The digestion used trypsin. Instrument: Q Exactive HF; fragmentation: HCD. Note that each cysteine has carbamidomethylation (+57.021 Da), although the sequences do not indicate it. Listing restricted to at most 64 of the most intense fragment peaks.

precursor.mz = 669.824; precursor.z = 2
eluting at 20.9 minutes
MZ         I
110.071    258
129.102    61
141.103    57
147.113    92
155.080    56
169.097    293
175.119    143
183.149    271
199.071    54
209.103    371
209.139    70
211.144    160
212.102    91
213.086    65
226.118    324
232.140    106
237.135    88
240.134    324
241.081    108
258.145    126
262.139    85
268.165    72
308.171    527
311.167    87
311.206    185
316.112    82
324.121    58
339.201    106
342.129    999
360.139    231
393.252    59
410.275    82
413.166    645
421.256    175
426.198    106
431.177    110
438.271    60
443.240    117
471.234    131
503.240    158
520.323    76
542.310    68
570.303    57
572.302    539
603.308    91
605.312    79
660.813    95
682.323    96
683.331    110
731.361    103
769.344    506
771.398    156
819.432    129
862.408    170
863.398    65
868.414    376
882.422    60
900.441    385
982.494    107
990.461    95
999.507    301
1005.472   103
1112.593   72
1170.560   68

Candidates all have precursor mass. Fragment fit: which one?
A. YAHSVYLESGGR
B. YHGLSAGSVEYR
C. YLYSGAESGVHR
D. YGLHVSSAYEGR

The answer is D.

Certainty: 0.99
Annotation: 175.119 y1; 232.140 y2; 769.344 y7; 868.414 y8; 1005.472 y9; 503.240 y9^2; 471.234 b4; 570.303 b5; 426.198 y8-NH3^2; 443.240 a4; 542.310 a5; 660.813 parent-H2O^2; 110.071 immonium H
Looks chimeric with: AGPLVEAQPNVDK, 2+, precursor 669.36. Ions: 147.113 y1; 226.118 b3; 262.139 y2; 339.201 b4; 438.271 b5; 572.302 y5; 771.398 y7; 900.441 y8; 999.507 y9; 1112.593 y10